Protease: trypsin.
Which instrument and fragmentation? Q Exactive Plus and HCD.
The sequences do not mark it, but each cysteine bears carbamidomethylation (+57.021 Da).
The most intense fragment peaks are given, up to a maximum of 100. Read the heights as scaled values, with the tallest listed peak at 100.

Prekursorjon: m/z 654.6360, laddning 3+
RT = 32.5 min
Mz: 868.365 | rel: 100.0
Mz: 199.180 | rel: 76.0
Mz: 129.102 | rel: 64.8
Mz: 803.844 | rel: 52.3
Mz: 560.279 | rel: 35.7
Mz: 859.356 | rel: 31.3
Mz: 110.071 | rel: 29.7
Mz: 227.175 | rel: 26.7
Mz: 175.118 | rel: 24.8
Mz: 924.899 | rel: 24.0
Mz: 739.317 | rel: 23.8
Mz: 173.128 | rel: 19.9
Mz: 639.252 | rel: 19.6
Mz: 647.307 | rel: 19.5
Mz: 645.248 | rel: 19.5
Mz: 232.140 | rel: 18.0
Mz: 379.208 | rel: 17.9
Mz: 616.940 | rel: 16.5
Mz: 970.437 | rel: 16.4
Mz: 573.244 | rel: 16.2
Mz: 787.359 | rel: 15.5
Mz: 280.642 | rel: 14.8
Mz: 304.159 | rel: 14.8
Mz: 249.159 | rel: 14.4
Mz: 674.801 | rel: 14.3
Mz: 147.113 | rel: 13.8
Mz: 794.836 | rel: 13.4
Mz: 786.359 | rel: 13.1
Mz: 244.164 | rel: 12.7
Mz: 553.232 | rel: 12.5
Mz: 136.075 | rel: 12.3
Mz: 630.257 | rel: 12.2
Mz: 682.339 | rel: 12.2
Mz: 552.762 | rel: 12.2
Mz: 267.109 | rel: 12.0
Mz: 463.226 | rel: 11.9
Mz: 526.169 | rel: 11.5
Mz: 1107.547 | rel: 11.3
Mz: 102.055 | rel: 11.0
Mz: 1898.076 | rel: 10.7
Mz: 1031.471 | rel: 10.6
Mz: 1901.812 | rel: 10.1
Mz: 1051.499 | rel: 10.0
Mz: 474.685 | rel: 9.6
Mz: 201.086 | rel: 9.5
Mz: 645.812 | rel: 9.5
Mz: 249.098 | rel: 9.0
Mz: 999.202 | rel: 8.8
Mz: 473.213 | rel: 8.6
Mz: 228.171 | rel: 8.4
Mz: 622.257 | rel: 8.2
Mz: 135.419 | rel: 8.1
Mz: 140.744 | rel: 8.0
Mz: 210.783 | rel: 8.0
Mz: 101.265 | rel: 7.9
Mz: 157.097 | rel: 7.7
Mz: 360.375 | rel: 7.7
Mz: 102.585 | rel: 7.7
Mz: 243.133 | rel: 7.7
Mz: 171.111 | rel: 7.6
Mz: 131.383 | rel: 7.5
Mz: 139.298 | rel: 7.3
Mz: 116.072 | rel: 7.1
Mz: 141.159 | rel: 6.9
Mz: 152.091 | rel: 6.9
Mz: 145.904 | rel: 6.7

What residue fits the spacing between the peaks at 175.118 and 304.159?
A residue mass of 129.043, that of glutamate (E), matches the observed gap of 129.041.

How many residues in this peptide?
Its length is 15 residues.

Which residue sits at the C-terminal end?
The residue is arginine (R).

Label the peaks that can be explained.
102.06 immonium E, 175.12 y1, 199.18 a2, 227.18 b2, 304.16 y2, 552.76 y8 2+, 616.94 y14 3+, 674.80 y10 2+, 739.32 y11 2+, 794.84 y12-H2O 2+, 803.84 y12 2+, 859.36 y13-H2O 2+, 868.37 y13 2+, 924.90 y14 2+

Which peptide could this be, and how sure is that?
1) LLEEEEDEKREEEER (0.99)